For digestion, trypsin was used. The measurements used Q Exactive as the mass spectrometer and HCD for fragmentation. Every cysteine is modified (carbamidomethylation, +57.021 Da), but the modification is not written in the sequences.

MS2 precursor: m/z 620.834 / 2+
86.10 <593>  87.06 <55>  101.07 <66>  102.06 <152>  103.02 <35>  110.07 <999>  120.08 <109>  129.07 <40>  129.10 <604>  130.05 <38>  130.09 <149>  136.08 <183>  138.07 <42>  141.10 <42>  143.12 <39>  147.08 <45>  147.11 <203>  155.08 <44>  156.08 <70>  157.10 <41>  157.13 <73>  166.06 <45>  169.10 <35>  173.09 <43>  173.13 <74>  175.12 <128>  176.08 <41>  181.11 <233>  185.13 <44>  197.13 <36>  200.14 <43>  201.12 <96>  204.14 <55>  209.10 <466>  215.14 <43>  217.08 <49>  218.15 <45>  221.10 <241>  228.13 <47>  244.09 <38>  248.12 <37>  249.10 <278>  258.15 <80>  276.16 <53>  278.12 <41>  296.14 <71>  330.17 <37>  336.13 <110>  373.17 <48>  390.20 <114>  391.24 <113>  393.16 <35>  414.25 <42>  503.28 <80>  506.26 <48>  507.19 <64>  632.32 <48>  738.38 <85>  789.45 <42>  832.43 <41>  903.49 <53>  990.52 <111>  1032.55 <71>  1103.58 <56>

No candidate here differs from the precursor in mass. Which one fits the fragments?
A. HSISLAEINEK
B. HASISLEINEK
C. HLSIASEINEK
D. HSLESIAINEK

B fits best.

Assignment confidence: 99%
Ion assignments: 86.10 [L/I immonium], 87.06 [N immonium], 102.06 [E immonium], 110.07 [H immonium], 129.10 [y1-H2O], 130.09 [y1-NH3], 147.11 [y1], 173.13 [internal SI-CO], 181.11 [a2], 200.14 [internal IN-CO], 201.12 [internal SI], 209.10 [b2], 228.13 [internal IN], 244.09 [internal NE], 258.15 [y2-H2O], 276.16 [y2], 278.12 [b3-H2O], 296.14 [b3], 330.17 [internal SLE], 373.17 [y3-NH3], 390.20 [y3], 503.28 [y4], 632.32 [y5], 738.38 [b7], 832.43 [y7], 1032.55 [y9], 1103.58 [y10]